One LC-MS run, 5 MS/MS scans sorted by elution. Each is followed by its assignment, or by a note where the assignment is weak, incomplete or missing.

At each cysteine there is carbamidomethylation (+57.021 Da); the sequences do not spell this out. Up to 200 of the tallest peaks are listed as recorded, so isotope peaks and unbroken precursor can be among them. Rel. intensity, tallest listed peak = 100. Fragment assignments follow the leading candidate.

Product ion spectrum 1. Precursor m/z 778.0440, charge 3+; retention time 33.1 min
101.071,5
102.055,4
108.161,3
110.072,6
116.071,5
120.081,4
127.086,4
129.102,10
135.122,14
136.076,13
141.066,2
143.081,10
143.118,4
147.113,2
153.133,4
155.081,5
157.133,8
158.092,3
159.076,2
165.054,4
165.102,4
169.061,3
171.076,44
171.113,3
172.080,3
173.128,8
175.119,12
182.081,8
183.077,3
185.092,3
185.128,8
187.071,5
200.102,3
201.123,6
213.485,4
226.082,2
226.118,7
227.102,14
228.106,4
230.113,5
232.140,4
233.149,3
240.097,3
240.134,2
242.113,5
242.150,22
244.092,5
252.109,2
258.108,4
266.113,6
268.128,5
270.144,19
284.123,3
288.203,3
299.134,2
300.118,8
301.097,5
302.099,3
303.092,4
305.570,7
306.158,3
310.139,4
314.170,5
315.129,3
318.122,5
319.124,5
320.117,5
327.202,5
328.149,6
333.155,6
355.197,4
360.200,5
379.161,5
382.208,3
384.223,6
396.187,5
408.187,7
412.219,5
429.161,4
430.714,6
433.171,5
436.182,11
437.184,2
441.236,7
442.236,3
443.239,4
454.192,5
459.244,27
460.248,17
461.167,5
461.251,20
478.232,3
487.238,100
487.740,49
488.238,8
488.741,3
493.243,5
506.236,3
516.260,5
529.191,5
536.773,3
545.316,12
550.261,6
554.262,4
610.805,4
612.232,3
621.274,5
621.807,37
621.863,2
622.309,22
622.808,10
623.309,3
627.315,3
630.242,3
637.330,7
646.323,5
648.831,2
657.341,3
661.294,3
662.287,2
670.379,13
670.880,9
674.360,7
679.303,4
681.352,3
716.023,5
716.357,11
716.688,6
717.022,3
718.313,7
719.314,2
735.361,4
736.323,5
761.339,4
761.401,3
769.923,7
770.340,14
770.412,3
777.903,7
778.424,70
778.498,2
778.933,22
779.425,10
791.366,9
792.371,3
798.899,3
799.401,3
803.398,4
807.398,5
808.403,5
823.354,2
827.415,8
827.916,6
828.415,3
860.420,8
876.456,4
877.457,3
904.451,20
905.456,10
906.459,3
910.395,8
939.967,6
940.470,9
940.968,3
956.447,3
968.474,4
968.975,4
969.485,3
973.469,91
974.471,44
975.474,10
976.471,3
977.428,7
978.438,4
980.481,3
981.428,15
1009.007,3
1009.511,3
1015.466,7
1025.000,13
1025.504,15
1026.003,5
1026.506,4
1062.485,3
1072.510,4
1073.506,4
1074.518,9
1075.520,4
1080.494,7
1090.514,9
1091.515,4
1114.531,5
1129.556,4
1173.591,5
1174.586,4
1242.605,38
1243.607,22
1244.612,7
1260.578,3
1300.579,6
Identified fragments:
mz,ion
175.119,y1
232.140,y2
360.200,y3
545.316,y5
674.360,y6
803.398,y7
860.420,y8
430.714,y8++
973.469,y9
487.238,y9++
536.773,y10++
1129.556,y11
1242.605,y12
621.807,y12++
798.899,y16++
827.415,y17++
939.967,y19++
968.474,y20++
1025.000,y21++
716.023,y22+++
187.071,b2
284.123,b3
454.192,b5
679.303,b7
736.323,b8
977.428,b11
1090.514,b12
1260.578,b14
158.092,y1-NH3
956.447,y9-NH3
478.232,y9-H2O++
169.061,b2-H2O
266.113,b3-H2O
379.161,b4-H2O
436.182,b5-H2O
661.294,b7-H2O
718.313,b8-H2O
1072.510,b12-H2O
102.055,a1
159.076,a2
127.086,GP-CO internal
143.081,P[Oxidation]G-CO internal
143.118,GI-CO internal
155.081,GP internal
171.076,P[Oxidation]G internal
171.113,GI internal
185.092,PS internal
226.118,PQ internal
242.113,GPS internal
268.128,GPP[Oxidation] internal
270.144,P[Oxidation]GV internal
299.134,GPSG internal
300.118,P[Oxidation]GE internal
355.197,PSGI internal
396.187,P[Oxidation]GPQ internal
429.161,P[Oxidation]GEE internal
493.243,PP[Oxidation]GPQ internal
550.261,PP[Oxidation]GPQG internal
101.071,immonium Q
172.080,P[Oxidation]G internal 13C
437.184,b5-H2O 13C
487.740,y9++ 13C
488.238,y9++ 13C2
488.741,y9++ 13C3
622.309,y12++ 13C
622.808,y12++ 13C2
623.309,y12++ 13C3
716.357,y22+++ 13C
716.688,y22+++ 13C2
717.022,y22+++ 13C3
719.314,b8-H2O 13C
799.401,y16++ 13C
827.916,y17++ 13C
828.415,y17++ 13C2
940.470,y19++ 13C
940.968,y19++ 13C2
968.975,y20++ 13C
974.471,y9 13C
975.474,y9 13C2
976.471,y9 13C3
978.438,b11 13C
1025.504,y21++ 13C
1026.003,y21++ 13C2
1026.506,y21++ 13C3
1073.506,b12-H2O 13C
1091.515,b12 13C
1243.607,y12 13C
1244.612,y12 13C2
Candidate sequences:
1. EGPP[Oxidation]GPQGPSGIP[Oxidation]GVP[Oxidation]GEEGKQGR - 0.75

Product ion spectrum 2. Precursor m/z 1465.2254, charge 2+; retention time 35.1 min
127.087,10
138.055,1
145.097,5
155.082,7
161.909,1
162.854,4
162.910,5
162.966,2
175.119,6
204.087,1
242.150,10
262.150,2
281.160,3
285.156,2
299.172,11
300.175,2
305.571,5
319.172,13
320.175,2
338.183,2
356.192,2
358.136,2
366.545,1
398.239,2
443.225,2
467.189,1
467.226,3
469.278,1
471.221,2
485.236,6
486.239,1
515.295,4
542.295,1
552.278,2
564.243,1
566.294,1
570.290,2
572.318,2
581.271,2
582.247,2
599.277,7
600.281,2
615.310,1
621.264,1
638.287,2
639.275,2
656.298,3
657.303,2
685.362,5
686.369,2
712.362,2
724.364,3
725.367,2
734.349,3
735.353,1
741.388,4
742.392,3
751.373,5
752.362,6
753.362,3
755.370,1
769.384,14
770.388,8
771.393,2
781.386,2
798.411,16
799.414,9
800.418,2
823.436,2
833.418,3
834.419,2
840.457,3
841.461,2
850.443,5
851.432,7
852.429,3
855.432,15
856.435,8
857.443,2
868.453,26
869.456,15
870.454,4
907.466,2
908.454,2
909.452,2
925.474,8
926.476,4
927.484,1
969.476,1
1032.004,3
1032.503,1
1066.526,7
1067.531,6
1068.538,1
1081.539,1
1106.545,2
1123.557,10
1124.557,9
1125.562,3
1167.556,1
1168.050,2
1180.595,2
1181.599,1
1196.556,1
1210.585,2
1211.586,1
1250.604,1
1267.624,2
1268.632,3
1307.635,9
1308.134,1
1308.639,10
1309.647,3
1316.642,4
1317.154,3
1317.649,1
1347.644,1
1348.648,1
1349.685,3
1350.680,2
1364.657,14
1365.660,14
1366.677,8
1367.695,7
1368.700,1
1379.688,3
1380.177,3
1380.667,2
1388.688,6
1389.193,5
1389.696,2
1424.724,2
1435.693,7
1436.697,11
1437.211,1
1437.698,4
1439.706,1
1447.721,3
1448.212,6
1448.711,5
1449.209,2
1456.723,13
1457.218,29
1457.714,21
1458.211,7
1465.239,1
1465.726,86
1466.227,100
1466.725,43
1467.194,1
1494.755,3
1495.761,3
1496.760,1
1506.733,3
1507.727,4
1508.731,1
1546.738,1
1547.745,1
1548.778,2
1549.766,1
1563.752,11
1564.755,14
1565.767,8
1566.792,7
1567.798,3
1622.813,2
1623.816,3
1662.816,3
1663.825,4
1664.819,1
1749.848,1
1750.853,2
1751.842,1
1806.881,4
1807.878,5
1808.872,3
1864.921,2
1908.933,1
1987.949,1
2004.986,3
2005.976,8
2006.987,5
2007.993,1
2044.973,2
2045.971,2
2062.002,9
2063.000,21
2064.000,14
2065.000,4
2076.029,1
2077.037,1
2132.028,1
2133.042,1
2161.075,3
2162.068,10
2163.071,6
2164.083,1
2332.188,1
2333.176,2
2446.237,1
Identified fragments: -
Candidate sequences: unknown

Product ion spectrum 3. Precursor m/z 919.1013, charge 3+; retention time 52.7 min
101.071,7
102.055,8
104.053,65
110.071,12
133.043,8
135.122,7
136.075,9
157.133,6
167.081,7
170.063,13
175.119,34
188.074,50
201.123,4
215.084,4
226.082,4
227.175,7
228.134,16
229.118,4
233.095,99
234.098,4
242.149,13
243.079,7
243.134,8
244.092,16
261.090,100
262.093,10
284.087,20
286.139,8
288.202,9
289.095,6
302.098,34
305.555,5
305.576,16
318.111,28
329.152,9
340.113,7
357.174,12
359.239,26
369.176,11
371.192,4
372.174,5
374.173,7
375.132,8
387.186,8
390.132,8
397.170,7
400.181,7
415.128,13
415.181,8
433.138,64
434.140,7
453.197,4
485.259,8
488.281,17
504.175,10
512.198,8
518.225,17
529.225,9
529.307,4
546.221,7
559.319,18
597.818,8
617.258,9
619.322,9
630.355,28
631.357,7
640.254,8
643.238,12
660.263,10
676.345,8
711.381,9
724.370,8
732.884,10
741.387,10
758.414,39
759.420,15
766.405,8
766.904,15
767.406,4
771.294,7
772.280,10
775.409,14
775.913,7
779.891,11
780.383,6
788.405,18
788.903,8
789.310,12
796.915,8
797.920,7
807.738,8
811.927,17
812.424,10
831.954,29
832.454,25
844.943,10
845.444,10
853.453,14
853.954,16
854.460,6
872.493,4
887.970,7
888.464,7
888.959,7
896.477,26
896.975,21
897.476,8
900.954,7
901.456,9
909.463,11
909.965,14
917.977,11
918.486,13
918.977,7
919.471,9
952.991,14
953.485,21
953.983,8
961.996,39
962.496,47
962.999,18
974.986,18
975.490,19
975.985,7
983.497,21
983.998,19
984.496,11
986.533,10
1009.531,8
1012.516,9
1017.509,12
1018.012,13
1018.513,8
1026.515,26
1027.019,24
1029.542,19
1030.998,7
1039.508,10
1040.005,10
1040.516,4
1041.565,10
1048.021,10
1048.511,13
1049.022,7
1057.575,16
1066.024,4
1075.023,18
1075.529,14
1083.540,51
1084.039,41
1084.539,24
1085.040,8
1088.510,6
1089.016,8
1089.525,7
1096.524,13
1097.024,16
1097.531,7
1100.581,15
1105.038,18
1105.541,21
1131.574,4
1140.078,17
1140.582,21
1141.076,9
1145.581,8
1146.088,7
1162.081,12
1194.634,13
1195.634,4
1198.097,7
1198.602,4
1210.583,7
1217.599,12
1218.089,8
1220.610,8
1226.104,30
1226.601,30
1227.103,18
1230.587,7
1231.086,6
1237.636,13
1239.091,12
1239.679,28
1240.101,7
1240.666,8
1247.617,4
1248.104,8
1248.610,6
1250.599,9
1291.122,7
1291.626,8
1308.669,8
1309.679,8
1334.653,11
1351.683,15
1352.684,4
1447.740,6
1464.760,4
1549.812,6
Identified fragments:
mz,ion
175.119,y1
288.202,y2
359.239,y3
488.281,y4
559.319,y5
630.355,y6
758.414,y7
1029.542,y9
1100.581,y10
1237.636,y11
619.322,y11++
1351.683,y12
676.345,y12++
1464.760,y13
732.884,y13++
796.915,y14++
853.453,y15++
983.497,y17++
1048.021,y18++
1105.038,y19++
1247.617,y22++
261.090,b2
318.111,b3
433.138,b4
546.221,b5
660.263,b6
789.310,b7
741.387,y7-NH3
1012.516,y9-NH3
1220.610,y11-NH3
1334.653,y12-NH3
1447.740,y13-NH3
724.370,y13-NH3++
788.405,y14-NH3++
844.943,y15-NH3++
909.463,y16-NH3++
974.986,y17-NH3++
1039.508,y18-NH3++
1096.524,y19-NH3++
1210.583,y21-NH3++
1239.091,y22-NH3++
243.079,b2-H2O
415.128,b4-H2O
643.238,b6-NH3
771.294,b7-H2O
772.280,b7-NH3
233.095,a2
518.225,a5
201.123,DL-CO internal
226.082,NE-H2O internal
228.134,LN internal
229.118,DL internal
242.149,IQ internal
243.134,EI internal
244.092,NE internal
284.087,EGD-H2O internal
286.139,GDL internal
302.098,EGD internal
357.174,LNE internal
371.192,EIQ internal
374.173,MEI internal
375.132,NEM internal
390.132,EME internal
400.181,GDLN internal
415.181,EGDL internal
504.175,NEME internal
101.071,immonium Q
102.055,immonium E
104.053,immonium M
110.071,immonium H
234.098,a2 13C
262.093,b2 13C
434.140,b4 13C
631.357,y6 13C
759.420,y7 13C
788.903,y14-NH3++ 13C
845.444,y15-NH3++ 13C
853.954,y15++ 13C
854.460,y15++ 13C2
909.965,y16-NH3++ 13C
975.490,y17-NH3++ 13C
975.985,y17-NH3++ 13C2
983.998,y17++ 13C
984.496,y17++ 13C2
1040.005,y18-NH3++ 13C
1097.024,y19-NH3++ 13C
1097.531,y19-NH3++ 13C2
1105.541,y19++ 13C
1352.684,y12 13C
Candidate sequences:
1. MEGDLNEMEIQLNHAN[Deamidated]RQAAEAIR selected as M+1 - 0.65
2. MEGDLNEMEIQLNHANRQ[Deamidated]AAEAIR selected as M+1 - 0.25
Organism: Mus musculus

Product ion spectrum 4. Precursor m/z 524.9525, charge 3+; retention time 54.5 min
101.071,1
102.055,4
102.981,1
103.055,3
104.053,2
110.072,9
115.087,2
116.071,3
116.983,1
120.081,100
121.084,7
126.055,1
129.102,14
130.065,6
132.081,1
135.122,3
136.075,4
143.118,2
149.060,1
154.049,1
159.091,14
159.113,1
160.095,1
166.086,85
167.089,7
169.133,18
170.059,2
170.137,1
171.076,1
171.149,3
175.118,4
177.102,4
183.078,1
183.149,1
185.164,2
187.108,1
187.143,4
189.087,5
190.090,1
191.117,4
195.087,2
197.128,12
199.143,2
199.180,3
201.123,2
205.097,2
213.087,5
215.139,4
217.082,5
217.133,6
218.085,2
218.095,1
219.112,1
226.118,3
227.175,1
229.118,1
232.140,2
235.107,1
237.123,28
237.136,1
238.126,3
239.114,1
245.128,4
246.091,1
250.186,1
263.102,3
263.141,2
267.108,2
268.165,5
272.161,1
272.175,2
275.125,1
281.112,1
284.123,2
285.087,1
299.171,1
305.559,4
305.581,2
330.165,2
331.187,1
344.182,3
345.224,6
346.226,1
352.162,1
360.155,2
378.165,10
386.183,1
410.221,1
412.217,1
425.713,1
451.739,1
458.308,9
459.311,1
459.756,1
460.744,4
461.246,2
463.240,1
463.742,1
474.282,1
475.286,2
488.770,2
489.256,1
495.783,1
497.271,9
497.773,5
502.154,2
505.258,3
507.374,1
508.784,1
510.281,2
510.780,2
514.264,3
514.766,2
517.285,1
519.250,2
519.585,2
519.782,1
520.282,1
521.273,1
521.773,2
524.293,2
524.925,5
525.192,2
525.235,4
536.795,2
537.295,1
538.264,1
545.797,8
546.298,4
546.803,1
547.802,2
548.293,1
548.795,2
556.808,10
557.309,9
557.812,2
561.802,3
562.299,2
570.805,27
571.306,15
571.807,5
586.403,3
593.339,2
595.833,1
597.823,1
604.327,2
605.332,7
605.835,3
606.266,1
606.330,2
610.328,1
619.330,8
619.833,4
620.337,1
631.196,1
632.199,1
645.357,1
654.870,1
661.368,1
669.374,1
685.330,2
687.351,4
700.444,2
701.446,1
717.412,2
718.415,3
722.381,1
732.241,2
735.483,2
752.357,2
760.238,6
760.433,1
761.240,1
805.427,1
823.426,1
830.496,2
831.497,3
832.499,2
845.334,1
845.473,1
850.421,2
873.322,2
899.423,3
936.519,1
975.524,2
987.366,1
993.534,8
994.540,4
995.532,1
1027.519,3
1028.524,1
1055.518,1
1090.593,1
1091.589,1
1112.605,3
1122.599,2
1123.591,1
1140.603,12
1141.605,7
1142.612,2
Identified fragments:
mz,ion
166.086,y1
237.123,y2
593.339,b5
722.381,b6
823.426,b7
412.217,b7++
936.519,b8
993.534,b9
497.271,b9++
1140.603,b10
570.805,b10++
619.330,b11++
219.112,y2-H2O
459.756,b8-H2O++
975.524,b9-H2O
1122.599,b10-H2O
561.802,b10-H2O++
610.328,b11-H2O++
1112.605,a10
169.133,PV-CO internal
177.102,GF-CO internal
187.143,TL-CO internal
197.128,PV internal
205.097,GF internal
215.139,TL internal
217.133,FP-CO internal
237.136,VH internal
239.114,HE-CO internal
245.128,FP internal
267.108,HE internal
268.165,PVA internal
272.161,TLG internal
344.182,ETL internal
352.162,DVH internal
102.055,immonium E
110.072,immonium H
120.081,immonium F
121.084,immonium F 13C
167.089,y1 13C
170.137,PV-CO internal 13C
238.126,y2 13C
497.773,b9++ 13C
562.299,b10-H2O++ 13C
571.306,b10++ 13C
571.807,b10++ 13C2
619.833,b11++ 13C
620.337,b11++ 13C2
994.540,b9 13C
1141.605,b10 13C
1142.612,b10 13C2
Candidate sequences:
1. LKDVHETLGFPVAF - 0.80

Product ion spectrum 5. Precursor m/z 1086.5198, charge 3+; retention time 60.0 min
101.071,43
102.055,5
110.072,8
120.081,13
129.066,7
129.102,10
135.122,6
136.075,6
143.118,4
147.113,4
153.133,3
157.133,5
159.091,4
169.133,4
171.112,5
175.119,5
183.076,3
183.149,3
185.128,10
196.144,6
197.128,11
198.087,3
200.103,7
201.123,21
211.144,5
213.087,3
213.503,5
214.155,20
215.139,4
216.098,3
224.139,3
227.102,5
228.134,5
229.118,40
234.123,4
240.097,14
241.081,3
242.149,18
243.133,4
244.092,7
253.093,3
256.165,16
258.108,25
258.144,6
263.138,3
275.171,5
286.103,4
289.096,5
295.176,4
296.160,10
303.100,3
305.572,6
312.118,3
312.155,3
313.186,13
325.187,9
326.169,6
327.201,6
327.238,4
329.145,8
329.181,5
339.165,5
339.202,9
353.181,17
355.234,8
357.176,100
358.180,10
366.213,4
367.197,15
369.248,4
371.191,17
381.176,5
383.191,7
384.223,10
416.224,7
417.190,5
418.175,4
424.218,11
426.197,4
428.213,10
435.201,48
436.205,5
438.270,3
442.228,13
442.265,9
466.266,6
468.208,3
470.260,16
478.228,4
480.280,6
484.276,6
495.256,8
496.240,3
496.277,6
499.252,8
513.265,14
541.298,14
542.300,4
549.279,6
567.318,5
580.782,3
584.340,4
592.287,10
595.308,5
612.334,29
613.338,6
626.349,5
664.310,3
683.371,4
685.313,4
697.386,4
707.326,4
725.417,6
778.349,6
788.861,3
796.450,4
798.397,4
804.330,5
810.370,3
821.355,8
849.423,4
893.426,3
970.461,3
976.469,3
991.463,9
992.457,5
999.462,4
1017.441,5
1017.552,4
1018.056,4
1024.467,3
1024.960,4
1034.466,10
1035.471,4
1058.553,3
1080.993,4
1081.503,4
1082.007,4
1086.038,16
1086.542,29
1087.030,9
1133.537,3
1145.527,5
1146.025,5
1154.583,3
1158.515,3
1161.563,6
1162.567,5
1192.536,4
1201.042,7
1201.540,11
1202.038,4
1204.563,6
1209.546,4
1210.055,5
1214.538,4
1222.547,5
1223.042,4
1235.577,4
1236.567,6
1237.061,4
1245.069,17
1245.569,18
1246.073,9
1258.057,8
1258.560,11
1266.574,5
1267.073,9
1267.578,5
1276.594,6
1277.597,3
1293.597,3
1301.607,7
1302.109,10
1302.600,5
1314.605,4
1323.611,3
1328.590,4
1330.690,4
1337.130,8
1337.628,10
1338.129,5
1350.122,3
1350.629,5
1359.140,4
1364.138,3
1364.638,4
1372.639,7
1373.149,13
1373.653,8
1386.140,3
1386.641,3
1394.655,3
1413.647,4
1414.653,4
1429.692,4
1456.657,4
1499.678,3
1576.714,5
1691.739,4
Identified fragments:
mz,ion
147.113,y1
592.287,y4
821.355,y6
1034.466,y8
1133.537,y9
1204.563,y10
1456.657,y12
810.370,y13++
1266.574,y21++
229.118,b2
357.176,b3
470.260,b4
541.298,b5
612.334,b6
725.417,b7
796.450,b8
129.102,y1-H2O
258.144,y2-H2O
418.175,y3-H2O
804.330,y6-NH3
1017.441,y8-NH3
1158.515,y19-NH3++
1222.547,y20-NH3++
1258.057,y21-NH3++
1314.605,y22-NH3++
1350.122,y23-NH3++
339.165,b3-H2O
595.308,b6-NH3
201.123,a2
329.181,a3
442.265,a4
584.340,a6
256.165,IAA internal
313.186,QIA internal
327.201,AAIA internal
329.145,AQE internal
353.181,EQI-H2O internal
369.248,IAAI internal
371.191,EQI internal
384.223,QIAA internal
442.228,EQIA internal
101.071,immonium Q
102.055,immonium E
110.072,immonium H
136.075,immonium Y
358.180,b3 13C
542.300,b5 13C
613.338,b6 13C
1035.471,y8 13C
1223.042,y20-NH3++ 13C
1258.560,y21-NH3++ 13C
1267.073,y21++ 13C
1267.578,y21++ 13C2
1350.629,y23-NH3++ 13C
Candidate sequences:
1. VEQIAAIAQELNELDYHDAVNVNDRCQ[Deamidated]K selected as M+1 - 0.65
2. VEQIAAIAQELNELDYHDAVNVN[Deamidated]DRCQK selected as M+1 - 0.25
Organism: Mus musculus

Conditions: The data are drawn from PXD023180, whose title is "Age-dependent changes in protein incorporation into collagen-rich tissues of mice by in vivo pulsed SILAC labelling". organism=Mus musculus. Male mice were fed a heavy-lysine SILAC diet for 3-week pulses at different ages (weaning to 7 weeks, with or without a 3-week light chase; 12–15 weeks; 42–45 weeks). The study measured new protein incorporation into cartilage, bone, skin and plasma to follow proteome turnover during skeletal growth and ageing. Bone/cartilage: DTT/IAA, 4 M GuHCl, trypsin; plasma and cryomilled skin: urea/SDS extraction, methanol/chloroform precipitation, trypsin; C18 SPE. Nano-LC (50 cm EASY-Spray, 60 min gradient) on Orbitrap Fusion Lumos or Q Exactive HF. The sample: treatment: pulsed SILAC heavy lysine diet. The digesting enzyme was trypsin. Spectra were acquired by HCD fragmentation.